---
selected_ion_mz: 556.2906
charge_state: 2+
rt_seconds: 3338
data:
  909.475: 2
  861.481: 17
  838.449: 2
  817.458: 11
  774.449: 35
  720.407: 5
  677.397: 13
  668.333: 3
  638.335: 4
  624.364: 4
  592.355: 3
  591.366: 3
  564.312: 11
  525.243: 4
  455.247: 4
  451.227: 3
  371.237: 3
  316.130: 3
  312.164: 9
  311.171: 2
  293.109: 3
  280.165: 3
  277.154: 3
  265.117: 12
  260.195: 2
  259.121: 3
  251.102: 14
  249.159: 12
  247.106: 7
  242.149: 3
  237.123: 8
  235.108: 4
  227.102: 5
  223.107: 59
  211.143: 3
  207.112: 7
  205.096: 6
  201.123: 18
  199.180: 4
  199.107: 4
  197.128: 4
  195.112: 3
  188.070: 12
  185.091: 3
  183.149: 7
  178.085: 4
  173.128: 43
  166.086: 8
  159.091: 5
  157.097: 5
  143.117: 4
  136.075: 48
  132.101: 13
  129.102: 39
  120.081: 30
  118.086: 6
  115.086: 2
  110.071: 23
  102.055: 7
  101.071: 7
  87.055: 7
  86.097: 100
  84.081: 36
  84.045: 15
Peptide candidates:
- SYSPLLREF [99%]
Modifications: none | Calculated mass: 1110.5710 Da | Precursor error: -3.9 ppm | Cleavages seen: 7 of 8 | Organism: Homo sapiens | Measured neutral mass: 1110.567 Da | Order not shown by the fragments: S1-Y2
Ions assigned:
84.045 → immonium E-H2O
86.097 → immonium L/I
102.055 → immonium E
120.081 → immonium F
136.075 → immonium Y
157.097 → internal SP-CO
166.086 → y1
183.149 → internal PL-CO
185.091 → internal SP
211.143 → internal PL
223.107 → a2
251.102 → b2
451.227 → y3
564.312 → y4
677.397 → y5
774.449 → y6
817.458 → b7
861.481 → y7

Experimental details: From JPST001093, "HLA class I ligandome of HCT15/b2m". Organism(s): Homo sapiens. The experiment did not involve protease digestion of the sample. The instrument used was Q Exactive.